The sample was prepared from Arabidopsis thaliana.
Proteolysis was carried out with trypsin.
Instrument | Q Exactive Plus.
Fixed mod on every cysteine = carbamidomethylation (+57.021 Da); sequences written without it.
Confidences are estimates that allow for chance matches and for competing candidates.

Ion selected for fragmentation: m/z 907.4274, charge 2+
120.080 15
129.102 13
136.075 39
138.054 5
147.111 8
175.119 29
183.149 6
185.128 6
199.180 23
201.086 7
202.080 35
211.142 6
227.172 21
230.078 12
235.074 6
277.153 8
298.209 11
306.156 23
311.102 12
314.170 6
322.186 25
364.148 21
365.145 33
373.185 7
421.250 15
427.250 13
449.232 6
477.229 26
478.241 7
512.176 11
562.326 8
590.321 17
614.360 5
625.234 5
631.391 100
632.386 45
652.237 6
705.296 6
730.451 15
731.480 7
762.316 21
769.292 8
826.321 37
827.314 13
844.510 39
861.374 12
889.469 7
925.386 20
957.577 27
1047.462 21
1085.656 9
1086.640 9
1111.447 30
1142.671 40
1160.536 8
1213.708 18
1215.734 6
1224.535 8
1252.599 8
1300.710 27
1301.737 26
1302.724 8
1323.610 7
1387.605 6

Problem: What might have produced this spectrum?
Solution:
#1 IIAEYIWVGGSGM(+15.99)DMR (confidence 90%)

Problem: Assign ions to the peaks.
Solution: y1 (175.119) | y2 (306.156) | y5 (625.234) | y7 (769.292) | y8 (826.321) | y9 (925.386) | y10 (1111.447) | y11 (1224.535) | y12 (1387.605) | b2 (227.172) | b3 (298.209) | b4 (427.250) | b5 (590.321) | b7 (889.469) | y8-CH4SO (762.316) | y9-CH4SO (861.374) | y10-CH4SO (1047.462) | y11-CH4SO (1160.536) | a2 (199.180) | int. IAE (314.170) | int. AEY (364.148) | int. IAEY (477.229) | imm Y (136.075)
Further peaks fit a co-eluting peptide: SNYM(+15.99)SAGQINVPIVFR (2+), giving b2 (202.080) | y2 (322.186) | y3 (421.250) | b4 (512.176) | y6 (730.451) | y8 (957.577)